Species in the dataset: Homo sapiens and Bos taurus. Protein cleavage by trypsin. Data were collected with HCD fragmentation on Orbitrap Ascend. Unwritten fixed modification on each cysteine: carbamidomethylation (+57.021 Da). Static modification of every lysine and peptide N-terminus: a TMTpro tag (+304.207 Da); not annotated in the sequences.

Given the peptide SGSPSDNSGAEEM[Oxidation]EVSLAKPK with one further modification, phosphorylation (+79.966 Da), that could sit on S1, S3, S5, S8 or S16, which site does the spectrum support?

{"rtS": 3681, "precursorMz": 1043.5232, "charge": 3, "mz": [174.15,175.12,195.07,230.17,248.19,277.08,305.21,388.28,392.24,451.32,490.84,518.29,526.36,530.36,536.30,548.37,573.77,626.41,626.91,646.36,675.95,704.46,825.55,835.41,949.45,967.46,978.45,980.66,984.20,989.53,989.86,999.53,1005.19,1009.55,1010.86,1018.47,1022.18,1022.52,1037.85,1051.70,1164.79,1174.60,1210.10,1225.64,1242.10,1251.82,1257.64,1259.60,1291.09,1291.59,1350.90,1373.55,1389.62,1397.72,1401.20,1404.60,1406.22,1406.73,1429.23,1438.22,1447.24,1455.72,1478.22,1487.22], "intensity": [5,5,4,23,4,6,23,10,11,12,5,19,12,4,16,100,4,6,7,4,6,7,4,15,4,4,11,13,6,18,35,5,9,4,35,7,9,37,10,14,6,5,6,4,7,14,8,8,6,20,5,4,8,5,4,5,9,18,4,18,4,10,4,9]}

Modification site S8, peptide SGSPSDNS[Phospho]GAEEM[Oxidation]EVSLAKPK. On the basis of b6+ at 835.41 and b7+ at 949.45, the site that fits is S8, not S5. Fits S8, not S3: b3+ at 536.30, b6+ at 835.41 and b7+ at 949.45. For b1+ at 392.24, b3+ at 536.30 and b6+ at 835.41, S8 gives a match and placement on S1 gives none.

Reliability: 99%
Peak labels: 548.37 y2+, 1010.86 p-H3PO4+++, 305.21 intact tag, 518.29 b3-H2O+, 536.30 b3+, 835.41 b6+, 1251.82 y6+, 1051.70 y4+, 980.66 y3+, 451.32 y1+, 526.36 y4++, 392.24 b1+, 1037.85 p-NH3+++, 1022.18 p-CH4SO+++, 1242.10 b19-H3PO4++, 1018.47 b8-H3PO4+, 626.91 y6++ isotope, 704.46 SLAK internal, 626.41 y6++, 277.08 EM[Oxidation] internal, 1164.79 y5+, 675.95 y7++, 1291.09 b19++, 1350.90 y7+, 490.84 y3++, 1404.60 b12-H3PO4+, 1373.55 b11+, 530.36 y2-H2O+, 949.45 b7+